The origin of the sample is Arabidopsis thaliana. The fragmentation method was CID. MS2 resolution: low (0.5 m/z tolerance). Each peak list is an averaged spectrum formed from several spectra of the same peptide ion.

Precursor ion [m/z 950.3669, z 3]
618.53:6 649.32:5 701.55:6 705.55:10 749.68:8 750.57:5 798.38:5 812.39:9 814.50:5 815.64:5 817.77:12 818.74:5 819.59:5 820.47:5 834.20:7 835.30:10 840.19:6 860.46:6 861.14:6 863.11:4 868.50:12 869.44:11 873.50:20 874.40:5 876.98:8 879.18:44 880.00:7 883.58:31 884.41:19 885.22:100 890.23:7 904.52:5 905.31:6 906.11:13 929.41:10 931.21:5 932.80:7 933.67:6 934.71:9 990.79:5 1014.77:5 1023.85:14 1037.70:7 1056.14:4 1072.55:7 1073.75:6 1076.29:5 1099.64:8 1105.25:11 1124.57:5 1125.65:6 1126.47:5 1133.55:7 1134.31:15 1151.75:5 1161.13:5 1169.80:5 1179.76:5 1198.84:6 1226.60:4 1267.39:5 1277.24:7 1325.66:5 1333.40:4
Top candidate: [Dimethyl]-GLTNQYYAGQ[Deamidated]EFDLGGHDK[Dimethyl]DS[Phospho]DS[Phospho]D
Match probability: 0.70
Also possible: [Dimethyl]-GLTN[Deamidated]QYYAGQEFDLGGHDK[Dimethyl]DS[Phospho]DS[Phospho]D (prob. 0.10); [Dimethyl]-GLTNQ[Deamidated]YYAGQEFDLGGHDK[Dimethyl]DS[Phospho]DS[Phospho]D (prob. 0.10)
Explained peaks (top candidate):
618.53 6 ?
649.32 5 ?
701.55 6 ?
705.55 10 b6
749.68 8 ?
750.57 5 ?
798.38 5 y13++
812.39 9 b21+++
814.50 5 ?
815.64 5 ?
817.77 12 ?
818.74 5 ?
819.59 5 ?
820.47 5 ?
834.20 7 ?
835.30 10 ?
840.19 6 ?
860.46 6 ?
861.14 6 ?
863.11 4 ?
868.50 12 b7
869.44 11 ?
873.50 20 b23-H3PO4+++
874.40 5 ?
876.98 8 ?
879.18 44 ?
880.00 7 ?
883.58 31 ?
884.41 19 ?
885.22 100 ?
890.23 7 ?
904.52 5 ?
905.31 6 ?
906.11 13 b23+++
929.41 10 ?
931.21 5 ?
932.80 7 ?
933.67 6 ?
934.71 9 ?
990.79 5 ?
1014.77 5 ?
1023.85 14 y18-H3PO4++
1037.70 7 ?
1056.14 4 ?
1072.55 7 ?
1073.75 6 ?
1076.29 5 ?
1099.64 8 ?
1105.25 11 ?
1124.57 5 ?
1125.65 6 ?
1126.47 5 ?
1133.55 7 ?
1134.31 15 b20++
1151.75 5 ?
1161.13 5 ?
1169.80 5 ?
1179.76 5 ?
1198.84 6 ?
1226.60 4 ?
1267.39 5 ?
1277.24 7 ?
1325.66 5 ?
1333.40 4 y11